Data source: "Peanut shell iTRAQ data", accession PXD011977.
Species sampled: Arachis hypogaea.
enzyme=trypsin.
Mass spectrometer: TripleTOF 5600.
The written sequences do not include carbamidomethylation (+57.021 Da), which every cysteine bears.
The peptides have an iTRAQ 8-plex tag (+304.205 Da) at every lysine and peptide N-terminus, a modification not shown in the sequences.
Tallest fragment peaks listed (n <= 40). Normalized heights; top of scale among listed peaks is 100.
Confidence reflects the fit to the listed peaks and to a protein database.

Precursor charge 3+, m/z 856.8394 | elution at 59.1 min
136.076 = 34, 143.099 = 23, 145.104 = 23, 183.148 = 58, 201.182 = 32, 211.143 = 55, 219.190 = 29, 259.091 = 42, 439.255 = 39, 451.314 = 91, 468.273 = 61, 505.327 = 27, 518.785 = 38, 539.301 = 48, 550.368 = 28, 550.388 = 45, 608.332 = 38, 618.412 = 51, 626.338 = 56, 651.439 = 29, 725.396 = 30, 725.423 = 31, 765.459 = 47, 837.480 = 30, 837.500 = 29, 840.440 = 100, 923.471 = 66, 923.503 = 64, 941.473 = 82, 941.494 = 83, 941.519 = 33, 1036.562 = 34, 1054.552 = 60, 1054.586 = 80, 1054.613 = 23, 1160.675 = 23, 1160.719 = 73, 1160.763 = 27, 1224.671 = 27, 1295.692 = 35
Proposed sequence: YASVDTLLGALPLLDATVK - confident, 99%
Mods: only the fixed ones; Theoretical neutral mass: 2567.5036 Da; Mass error: -2.8 ppm; Intensity explained: 58%; Bond coverage: 13 of 18; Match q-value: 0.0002; Measured neutral mass: 2567.496 Da
Ions assigned:
Imm-Y	136.08
int LP-CO	183.15
int LP	211.14
int PLLD	439.26
y1	451.31
b1	468.27
y2	550.39
b3-H2O	608.33
b3	626.34
y3	651.44
b4	725.42
y5	837.50
b5	840.44
b6-H2O	923.47
b6	941.49
b7-H2O	1036.56
b7	1054.59
y8	1160.72
b9	1224.67
b10	1295.69